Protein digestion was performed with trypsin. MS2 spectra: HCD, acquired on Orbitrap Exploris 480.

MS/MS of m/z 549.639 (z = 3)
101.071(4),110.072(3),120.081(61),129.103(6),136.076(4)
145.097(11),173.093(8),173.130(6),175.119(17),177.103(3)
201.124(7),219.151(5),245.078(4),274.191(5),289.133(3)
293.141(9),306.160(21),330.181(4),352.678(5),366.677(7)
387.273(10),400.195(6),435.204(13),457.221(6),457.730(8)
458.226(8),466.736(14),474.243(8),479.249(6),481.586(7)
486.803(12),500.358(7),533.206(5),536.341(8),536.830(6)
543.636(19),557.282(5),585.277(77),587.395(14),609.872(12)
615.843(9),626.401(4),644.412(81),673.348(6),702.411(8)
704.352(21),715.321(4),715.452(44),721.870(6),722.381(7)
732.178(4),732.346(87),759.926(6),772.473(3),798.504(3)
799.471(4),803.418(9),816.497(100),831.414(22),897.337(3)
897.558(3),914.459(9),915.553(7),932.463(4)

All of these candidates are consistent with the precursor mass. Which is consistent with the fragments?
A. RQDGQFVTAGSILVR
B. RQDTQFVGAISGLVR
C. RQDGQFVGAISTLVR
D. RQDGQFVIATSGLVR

(A)
Number of matched b and y ions: 17 for A, 9 for B, 12 for C and 12 for D.

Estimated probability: 99%
Identified fragments: y1 = 175.119; y2 = 274.191; y3 = 387.273; y4 = 500.358; y5 = 587.395; y6 = 644.412; y7 = 715.452; y8 = 816.497; b3 = 400.195; b4 = 457.221; b5 = 585.277; b5(2+) = 293.141; b6 = 732.346; b6(2+) = 366.677; b7 = 831.414; b8 = 932.463; b8(2+) = 466.736; y6-18 = 626.401; y8-17 = 799.471; y9-18 = 897.558; y12-17(2+) = 615.843; b6-17 = 715.321; b8-18 = 914.459; b8-18(2+) = 457.730; b8-17(2+) = 458.226; a5 = 557.282; a6 = 704.352; a7 = 803.418; parent-18(3+) = 543.636; internal-TA-28 = 145.097; internal-TA = 173.093; internal-VT-28 = 173.130; internal-VT = 201.124; Imm-Q = 101.071; Imm-F = 120.081